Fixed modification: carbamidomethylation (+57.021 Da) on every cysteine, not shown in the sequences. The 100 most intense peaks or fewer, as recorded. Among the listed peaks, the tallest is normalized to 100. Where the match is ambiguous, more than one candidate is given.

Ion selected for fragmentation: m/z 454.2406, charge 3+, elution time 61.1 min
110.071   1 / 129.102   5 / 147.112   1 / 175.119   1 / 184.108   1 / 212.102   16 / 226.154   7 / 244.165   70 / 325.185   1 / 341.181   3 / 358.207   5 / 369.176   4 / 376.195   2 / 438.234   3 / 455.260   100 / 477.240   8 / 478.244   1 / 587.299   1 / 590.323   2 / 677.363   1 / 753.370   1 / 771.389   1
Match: TKLDEPSITSNR
Conf.: 65%
Also possible: TKIDEPSITSNR - 20%
I/L variants: identical fragment masses.
Ion assignments under the best match: 175.119 [y1+], 376.195 [y3+], 477.240 [y4+], 478.244 [y4+ M+1], 587.299 [b5+], 590.323 [y5+], 677.363 [y6+], 753.370 [b7-H2O+], 771.389 [b7+]

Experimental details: The sample was sourced from Pseudomonas putida KT2440. Sample details: strain: PaW85 (KT2440 isogenic); material: whole cells; genotype: wild type; medium: M9 glucose + casamino acids; time: mid-log phase. The sample was digested using trypsin. Recorded on LTQ Orbitrap XL.